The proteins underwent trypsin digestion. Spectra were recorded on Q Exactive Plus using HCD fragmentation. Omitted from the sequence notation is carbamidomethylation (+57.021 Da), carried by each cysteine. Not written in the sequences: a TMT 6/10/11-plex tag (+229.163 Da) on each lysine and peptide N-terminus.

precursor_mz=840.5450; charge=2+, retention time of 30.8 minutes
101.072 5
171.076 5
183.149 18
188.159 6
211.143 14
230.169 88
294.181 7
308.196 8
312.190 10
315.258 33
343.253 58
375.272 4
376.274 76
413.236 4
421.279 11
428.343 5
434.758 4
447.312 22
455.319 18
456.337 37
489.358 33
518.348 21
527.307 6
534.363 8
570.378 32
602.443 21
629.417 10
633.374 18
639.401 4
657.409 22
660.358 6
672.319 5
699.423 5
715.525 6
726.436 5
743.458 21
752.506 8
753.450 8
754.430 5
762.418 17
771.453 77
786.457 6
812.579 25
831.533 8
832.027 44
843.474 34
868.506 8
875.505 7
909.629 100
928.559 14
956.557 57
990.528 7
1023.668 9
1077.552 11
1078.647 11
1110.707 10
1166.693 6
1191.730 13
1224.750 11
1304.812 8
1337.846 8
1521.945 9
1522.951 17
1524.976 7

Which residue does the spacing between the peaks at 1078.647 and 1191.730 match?
Observed 113.083, residue mass 113.084, matched to leucine or isoleucine (L/I).

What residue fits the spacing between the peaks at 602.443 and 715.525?
Here the gap is 113.082, a match for leucine or isoleucine (L/I) with its residue mass of 113.084.

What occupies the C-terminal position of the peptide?
K (lysine).

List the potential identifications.
* ILNSNPPLIIK	99%

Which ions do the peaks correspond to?
376.274 y1 | 489.358 y2 | 602.443 y3 | 715.525 y4 | 812.579 y5 | 909.629 y6 | 455.319 y6(2+) | 1023.668 y7 | 1110.707 y8 | 1224.750 y9 | 1337.846 y10 | 343.253 b1 | 456.337 b2 | 570.378 b3 | 657.409 b4 | 771.453 b5 | 868.506 b6 | 1078.647 b8 | 1191.730 b9 | 1304.812 b10 | 639.401 b4-H2O | 753.450 b5-H2O | 754.430 b5-NH3 | 315.258 a1 | 428.343 a2 | 629.417 a4 | 743.458 a5 | 831.533 parent-H2O(2+) | 832.027 parent-NH3(2+) | 183.149 internal PL-CO | 211.143 internal PL | 308.196 internal PPL | 421.279 internal PPLI | 534.363 internal PPLII | 230.169 whole tag